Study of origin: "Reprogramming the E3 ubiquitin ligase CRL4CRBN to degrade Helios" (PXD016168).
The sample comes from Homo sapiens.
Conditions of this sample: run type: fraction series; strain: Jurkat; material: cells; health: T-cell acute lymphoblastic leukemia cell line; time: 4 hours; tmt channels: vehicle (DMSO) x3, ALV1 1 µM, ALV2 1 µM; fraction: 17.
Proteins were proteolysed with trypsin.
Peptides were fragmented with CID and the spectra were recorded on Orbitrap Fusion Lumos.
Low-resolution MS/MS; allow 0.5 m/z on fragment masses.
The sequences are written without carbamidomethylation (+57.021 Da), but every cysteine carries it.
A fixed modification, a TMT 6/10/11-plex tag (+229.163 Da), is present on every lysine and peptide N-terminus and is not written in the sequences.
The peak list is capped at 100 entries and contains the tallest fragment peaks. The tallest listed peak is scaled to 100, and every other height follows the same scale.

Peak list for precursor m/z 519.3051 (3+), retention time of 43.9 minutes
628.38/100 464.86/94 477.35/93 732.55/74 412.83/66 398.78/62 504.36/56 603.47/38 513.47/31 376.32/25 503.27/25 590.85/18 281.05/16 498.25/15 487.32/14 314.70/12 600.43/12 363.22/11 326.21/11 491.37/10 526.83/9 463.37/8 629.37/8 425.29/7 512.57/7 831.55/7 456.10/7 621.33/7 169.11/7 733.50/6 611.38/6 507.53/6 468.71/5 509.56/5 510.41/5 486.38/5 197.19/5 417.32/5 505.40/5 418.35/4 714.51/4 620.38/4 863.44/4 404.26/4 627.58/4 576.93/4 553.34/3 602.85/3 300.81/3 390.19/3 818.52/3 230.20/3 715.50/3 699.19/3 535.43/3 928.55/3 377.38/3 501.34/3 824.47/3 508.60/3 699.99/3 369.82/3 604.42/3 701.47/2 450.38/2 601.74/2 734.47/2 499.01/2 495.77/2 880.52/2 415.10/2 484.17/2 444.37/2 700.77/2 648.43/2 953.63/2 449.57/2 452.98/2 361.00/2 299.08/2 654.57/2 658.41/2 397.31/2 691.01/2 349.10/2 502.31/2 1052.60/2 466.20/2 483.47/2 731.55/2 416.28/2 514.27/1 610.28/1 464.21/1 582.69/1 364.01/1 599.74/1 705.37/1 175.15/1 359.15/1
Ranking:
1) FNHPVEVQK (high, 99%)
Modifications: only the fixed ones | Error: +0.7 ppm | Matched intensity: 67% | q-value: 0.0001 | Protein's organism: Homo sapiens | Neutral mass: 1554.893 Da
Annotation:
y1	376.32
y2	504.36
y3	603.47
y4	732.55
y5	831.55
y6	928.55
y6++	464.86
b2	491.37
b3	628.38
b3++	314.70
b4++	363.22
b5	824.47
b5++	412.83
b6++	477.35
b7	1052.60
b7++	526.83
y2-H2O	486.38
y2-NH3	487.32
y4-H2O	714.51
b3-NH3	611.38
a2	463.37
a3	600.43
p-H2O+++	513.47
y2 13C	505.40
y3 13C	604.42
b3 13C	629.37
y4 13C	733.50